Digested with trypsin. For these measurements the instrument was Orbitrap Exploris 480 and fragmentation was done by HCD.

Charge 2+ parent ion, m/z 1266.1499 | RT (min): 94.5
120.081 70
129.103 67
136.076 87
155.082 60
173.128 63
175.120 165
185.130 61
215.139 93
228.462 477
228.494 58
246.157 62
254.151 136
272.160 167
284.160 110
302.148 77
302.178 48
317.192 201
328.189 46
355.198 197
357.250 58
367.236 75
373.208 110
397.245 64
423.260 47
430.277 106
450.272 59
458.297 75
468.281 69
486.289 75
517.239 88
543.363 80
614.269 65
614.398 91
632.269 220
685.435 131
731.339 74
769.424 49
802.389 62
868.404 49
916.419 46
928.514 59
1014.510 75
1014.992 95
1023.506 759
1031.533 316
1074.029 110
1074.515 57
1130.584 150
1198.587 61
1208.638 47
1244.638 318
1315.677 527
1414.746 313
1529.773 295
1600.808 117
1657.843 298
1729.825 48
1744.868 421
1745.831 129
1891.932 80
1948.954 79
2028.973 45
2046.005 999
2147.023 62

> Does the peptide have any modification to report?
None.

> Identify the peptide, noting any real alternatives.
LASLTPGFSGADVANVCNEAALIAAR [0.99]

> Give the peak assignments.
immonium F = 120.081 | internal PG = 155.082 | y_1 = 175.120 | b_2 = 185.130 | internal LT = 215.139 | y_2 = 246.157 | b_3-H2O = 254.151 | b_3 = 272.160 | internal PGF = 302.148 | y_3 = 317.192 | b_4-H2O = 367.236 | internal ASLT = 373.208 | y_4 = 430.277 | a_5 = 458.297 | b_5-H2O = 468.281 | b_5 = 486.289 | internal PGFSGA = 517.239 | y_5 = 543.363 | y_6 = 614.398 | y_7 = 685.435 | b_8-H2O = 769.424 | y_9 = 928.514 | y_10-NH3 = 1014.510 | y_21-NH3++ = 1014.992 | y_21++ = 1023.506 | y_10 = 1031.533 | y_22++ = 1074.029 | y_11 = 1130.584 | y_12 = 1244.638 | y_13 = 1315.677 | y_14 = 1414.746 | y_15 = 1529.773 | y_16 = 1600.808 | y_17 = 1657.843 | y_18 = 1744.868 | y_19 = 1891.932 | y_20 = 1948.954 | y_21-NH3 = 2028.973 | y_21 = 2046.005